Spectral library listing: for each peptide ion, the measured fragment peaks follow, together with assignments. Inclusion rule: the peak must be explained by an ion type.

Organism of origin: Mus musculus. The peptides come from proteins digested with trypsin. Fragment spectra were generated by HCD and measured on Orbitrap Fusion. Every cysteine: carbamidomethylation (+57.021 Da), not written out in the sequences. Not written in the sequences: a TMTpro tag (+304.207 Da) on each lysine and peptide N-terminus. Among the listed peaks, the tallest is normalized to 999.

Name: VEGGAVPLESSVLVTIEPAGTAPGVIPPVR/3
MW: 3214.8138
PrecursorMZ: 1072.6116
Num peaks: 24
175.119 31 y1
183.149 31 int. PL-28
197.128 20 int. VP
211.144 71 int. PL
340.187 206 int. PLE
404.285 32 b1
427.220 52 int. PLES
451.267 30 y4-17
468.294 203 y4
533.327 28 b2
581.381 28 y5
718.407 179 b5
789.479 34 a6
817.475 999 b6
834.521 99 y8
905.561 27 y9
1027.609 52 b8
1063.629 38 y11
1156.649 26 b9
1231.717 514 y13
1312.704 56 b11-18
1360.757 180 y14
1429.798 34 b12
1574.890 47 y16
How sure: firm